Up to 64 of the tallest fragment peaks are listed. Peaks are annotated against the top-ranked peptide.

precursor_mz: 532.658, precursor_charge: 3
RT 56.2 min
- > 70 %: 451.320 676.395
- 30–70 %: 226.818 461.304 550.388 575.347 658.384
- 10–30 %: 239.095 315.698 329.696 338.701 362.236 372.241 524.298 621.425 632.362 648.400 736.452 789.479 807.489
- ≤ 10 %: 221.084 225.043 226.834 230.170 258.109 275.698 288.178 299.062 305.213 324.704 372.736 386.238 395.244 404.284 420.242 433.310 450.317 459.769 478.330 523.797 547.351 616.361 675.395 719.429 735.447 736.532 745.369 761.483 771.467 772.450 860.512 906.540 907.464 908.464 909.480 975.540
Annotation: y1+ (451.320) | y2+ (550.388) | y2++ (275.698) | y3+ (621.425) | y4+ (736.452) | y5+ (807.489) | b1+ (362.236) | b2+ (461.304) | b3+ (575.347) | b4+ (676.395) | b5+ (789.479) | b6+ (860.512) | b7+ (975.540) | y4-NH3+ (719.429) | b4-H2O+ (658.384) | b5-H2O+ (771.467) | b5-NH3+ (772.450) | a2+ (433.310) | a3+ (547.351) | a4+ (648.400) | a5+ (761.483) | int(AN(+0.98)A) (258.109) | whole tag (305.213)
Peptide: (+304.21)-GVNTLAN(+0.98)AVK(+304.21) (prob. 0.99)
Chemical formula: C58[13C]14H124N14[15N]4O21 | Calculated monoisotopic mass: 1594.9540 Da | Protein match: Chaperonin GroEL (groEL, Q6MRI1) | Protein positions: 18-27 | Protein's organism: Bdellovibrio bacteriovorus | Residues the ladder does not order: none

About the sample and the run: The protein sample was treated with trypsin for digestion. Data were collected on Orbitrap Fusion Lumos.